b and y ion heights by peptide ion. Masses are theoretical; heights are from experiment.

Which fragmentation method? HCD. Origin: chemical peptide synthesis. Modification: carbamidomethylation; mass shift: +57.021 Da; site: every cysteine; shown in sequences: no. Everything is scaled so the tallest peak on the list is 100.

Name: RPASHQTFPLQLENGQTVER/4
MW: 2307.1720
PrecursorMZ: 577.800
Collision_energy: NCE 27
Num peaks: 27
175.119 8 y1
304.162 8 y2
341.510 10 b9+++
379.205 4 b10+++
389.701 4 b7++
402.204 2 y7++
403.230 8 y3
421.891 10 b11+++
459.586 2 b12+++
463.236 50 b8++
504.278 23 y4
511.762 17 b9++
523.267 6 y9++
549.289 4 b5
559.622 8 b15+++
568.304 62 b10++
632.336 100 y5
677.348 2 b6
688.875 25 b12++
689.358 35 y6
753.397 12 b13++
765.899 4 y13++
803.401 46 y7
810.418 8 b14++
925.464 17 b8
932.443 15 y8
1045.527 10 y9

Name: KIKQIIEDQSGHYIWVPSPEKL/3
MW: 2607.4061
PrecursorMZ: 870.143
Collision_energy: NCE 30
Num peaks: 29
132.102 3 y1
242.186 18 b2
260.197 51 y2
370.281 7 b3
486.292 64 y4
498.340 6 b4
573.324 12 y5
611.424 9 b5
670.377 100 y6
689.378 39 b12++
724.508 7 b6
769.445 24 y7
770.910 48 b13++
820.925 6 y14++
827.452 55 b14++
920.491 39 b15++
942.960 7 y16++
955.525 25 y8
968.578 7 b8
970.025 58 b16++
999.502 13 y17++
1056.044 7 y18++
1062.068 10 b18++
1068.609 15 y9
1120.073 6 y19++
1175.115 7 b20++
1184.121 7 y20++
1231.672 9 y10
1240.690 12 b11

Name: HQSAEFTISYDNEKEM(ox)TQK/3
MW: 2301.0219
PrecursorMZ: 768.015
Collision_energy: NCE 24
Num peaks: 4
266.125 100 b2
801.353 33 b7
1018.959 100 y17++
1082.989 33 y18++

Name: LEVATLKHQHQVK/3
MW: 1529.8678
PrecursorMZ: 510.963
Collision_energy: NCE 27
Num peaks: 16
147.113 1 y1
243.134 34 b2
246.181 1 y2
342.202 3 b3
374.240 1 y3
388.712 2 y6++
452.759 2 y7++
509.301 3 y8++
511.299 25 y4
559.825 11 y9++
595.344 34 y10++
639.357 2 y5
644.878 100 y11++
709.399 30 y12++
776.416 6 y6
904.511 2 y7

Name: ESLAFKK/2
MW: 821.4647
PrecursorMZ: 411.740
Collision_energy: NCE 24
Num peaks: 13
147.113 30 y1
217.082 16 b2
247.160 4 y4++
275.208 31 y2
303.702 20 y5++
330.166 5 b3
347.218 20 y6++
401.203 3 b4
422.276 63 y3
493.313 100 y4
606.397 48 y5
676.366 15 b6
693.429 17 y6

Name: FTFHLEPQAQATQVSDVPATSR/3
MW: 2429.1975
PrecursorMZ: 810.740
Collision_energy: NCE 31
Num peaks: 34
175.119 8 y1
249.123 3 b2
262.151 5 y2
266.148 5 y5++
363.199 3 y3
434.236 4 y4
436.719 3 b7++
500.748 13 b8++
531.289 85 y5
533.251 10 b4
536.267 23 b9++
600.296 15 b10++
630.357 65 y6
635.814 17 b11++
646.335 17 b5
686.338 9 b12++
745.384 28 y7
750.367 3 b13++
775.377 65 b6
799.902 4 b14++
828.421 2 y16++
832.416 100 y8
872.430 3 b7
931.484 53 y9
1000.489 18 b8
1059.543 17 y10
1071.526 19 b9
1160.591 15 y11
1199.584 10 b10
1231.628 7 y12
1270.621 8 b11
1359.686 1 y13
1371.669 3 b12
1499.728 2 b13

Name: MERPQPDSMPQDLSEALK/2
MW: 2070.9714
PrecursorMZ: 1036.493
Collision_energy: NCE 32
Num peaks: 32
147.113 38 y1
260.197 43 y2
261.090 5 b2
331.234 35 y3
417.191 32 b3
460.277 14 y4
547.309 25 y5
642.303 26 b5
660.393 38 y6
706.800 38 b12++
763.342 18 b13++
775.420 6 y7
806.858 12 b14++
854.383 55 b7
871.380 9 b15++
906.451 6 y16++
906.898 25 b16++
941.415 15 b8
963.440 7 b17++
970.973 5 y17++
1000.531 32 y9
1072.455 100 b9
1131.571 5 y10
1218.604 25 y11
1297.566 17 b11
1412.593 56 b12
1430.683 13 y13
1525.677 14 b13
1612.709 10 b14
1655.795 4 y15
1741.752 20 b15
1925.873 8 b17

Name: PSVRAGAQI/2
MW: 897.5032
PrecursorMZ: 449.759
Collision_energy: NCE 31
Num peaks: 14
132.102 35 y1
185.092 21 b2
284.160 2 b3
284.664 6 b6++
320.182 19 b7++
384.212 33 b8++
440.262 10 b4
511.299 5 b5
568.320 17 b6
615.357 12 y6
639.357 100 b7
714.426 30 y7
767.416 72 b8
801.458 95 y8

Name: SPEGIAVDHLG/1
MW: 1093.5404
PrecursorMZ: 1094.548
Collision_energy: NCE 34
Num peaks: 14
185.092 31 b2
314.135 27 b3
326.182 100 y3
371.156 73 b4
441.209 94 y4
484.240 97 b5
555.277 92 b6
611.315 99 y6
654.346 44 b7
769.373 61 b8
781.420 49 y8
906.432 74 b9
910.463 29 y9
1019.516 58 b10

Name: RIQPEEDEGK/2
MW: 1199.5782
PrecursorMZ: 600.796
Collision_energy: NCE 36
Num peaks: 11
147.113 29 y1
204.134 64 y2
333.177 16 y3
398.251 37 b3
448.204 6 y4
624.346 6 b5
753.389 11 b6
803.342 7 y7
868.416 100 b7
997.458 37 b8
1054.480 21 b9